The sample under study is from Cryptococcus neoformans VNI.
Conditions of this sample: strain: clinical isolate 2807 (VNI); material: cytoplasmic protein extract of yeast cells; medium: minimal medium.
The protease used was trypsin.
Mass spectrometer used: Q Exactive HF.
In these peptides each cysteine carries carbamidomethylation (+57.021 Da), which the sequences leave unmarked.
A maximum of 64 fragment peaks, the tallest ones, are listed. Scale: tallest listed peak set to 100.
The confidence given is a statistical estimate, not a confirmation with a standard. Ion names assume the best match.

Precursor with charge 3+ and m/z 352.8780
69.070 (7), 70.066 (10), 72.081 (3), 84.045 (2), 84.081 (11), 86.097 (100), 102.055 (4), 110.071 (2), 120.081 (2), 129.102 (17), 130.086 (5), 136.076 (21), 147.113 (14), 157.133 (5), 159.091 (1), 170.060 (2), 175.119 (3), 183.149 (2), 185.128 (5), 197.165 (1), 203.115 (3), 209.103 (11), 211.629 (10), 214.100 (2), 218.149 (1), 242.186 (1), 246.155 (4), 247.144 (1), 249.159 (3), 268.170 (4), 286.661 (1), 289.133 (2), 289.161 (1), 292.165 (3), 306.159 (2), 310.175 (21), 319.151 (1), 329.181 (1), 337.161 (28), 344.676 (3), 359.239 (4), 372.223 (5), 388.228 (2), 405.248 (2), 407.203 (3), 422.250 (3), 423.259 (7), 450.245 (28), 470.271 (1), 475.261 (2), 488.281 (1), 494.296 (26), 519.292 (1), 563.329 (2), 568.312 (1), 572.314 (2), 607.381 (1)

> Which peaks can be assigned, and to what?
m/z 86.10: L/I immonium
m/z 337.16: b3
m/z 450.25: b4
m/z 494.30: y4
m/z 310.18: y2
m/z 136.08: Y immonium
m/z 129.10: y1-H2O
m/z 147.11: y1
m/z 209.10: b2
m/z 84.08: K-NH3 immonium
m/z 423.26: y3
m/z 157.13: internal IA-CO
m/z 130.09: y1-NH3
m/z 185.13: internal IA
m/z 292.17: y2-H2O
m/z 422.25: a4
m/z 84.05: Q-NH3 immonium
m/z 110.07: H immonium
m/z 563.33: b5
m/z 405.25: y3-H2O
m/z 607.38: y5
m/z 319.15: b3-H2O

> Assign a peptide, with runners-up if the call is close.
{"AHQIIALYK": "99%"}

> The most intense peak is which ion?
m/z 86.097 is labelled L/I immonium, which refers to the immonium ion of leucine or isoleucine.

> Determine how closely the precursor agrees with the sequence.
Theory gives m/z 352.8782; the error is then -0.6 ppm.